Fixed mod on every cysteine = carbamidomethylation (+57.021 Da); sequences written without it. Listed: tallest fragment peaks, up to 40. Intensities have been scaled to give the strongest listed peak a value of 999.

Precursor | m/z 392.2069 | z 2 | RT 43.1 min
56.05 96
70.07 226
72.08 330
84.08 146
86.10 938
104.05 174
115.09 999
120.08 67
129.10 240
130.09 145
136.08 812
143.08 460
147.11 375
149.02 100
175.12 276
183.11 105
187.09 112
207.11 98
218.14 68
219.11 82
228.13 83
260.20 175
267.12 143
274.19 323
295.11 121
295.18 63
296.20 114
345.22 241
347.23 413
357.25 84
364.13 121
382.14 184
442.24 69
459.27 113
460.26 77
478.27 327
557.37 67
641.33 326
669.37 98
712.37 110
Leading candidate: AAYMSLK
How sure: 0.99
Matched intensity: 69%; Bonds covered: 6 of 6; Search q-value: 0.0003; From protein: Putative tetratricopeptide repeat domain protein (PBR_2360, D8DU85); Location: 333-339; Protein's organism: Segatella baroniae; Measured neutral mass: 782.399 Da; Order not shown by the fragments: none
Fragment matches:
56.05 96 ?
70.07 226 ?
72.08 330 ?
84.08 146 immonium K-17
86.10 938 immonium L/I
104.05 174 immonium M
115.09 999 a2
120.08 67 ?
129.10 240 y1-18
130.09 145 y1-17
136.08 812 immonium Y
143.08 460 b2
147.11 375 y1
149.02 100 ?
175.12 276 ?
183.11 105 ?
187.09 112 ?
207.11 98 ?
218.14 68 ?
219.11 82 ?
228.13 83 ?
260.20 175 y2
267.12 143 int. YM-28
274.19 323 ?
295.11 121 int. YM
295.18 63 ?
296.20 114 ?
345.22 241 ?
347.23 413 y3
357.25 84 ?
364.13 121 int. YMS-18
382.14 184 int. YMS
442.24 69 ?
459.27 113 ?
460.26 77 y4-18
478.27 327 y4
557.37 67 ?
641.33 326 y5
669.37 98 ?
712.37 110 y6

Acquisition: This one is from Segatella baroniae B14. Prevotella bryantii B14 was grown anaerobically with or without monensin (ethanol vehicle control) and sampled over 72 h for label-free proteomics. The design compares monensin-treated and control cultures across time points, with triplicate cultures. Sample conditions: strain: B14; material: cells; medium: M2-B. enzyme=trypsin. Tandem mass spectra were obtained on Q Exactive HF by means of HCD fragmentation.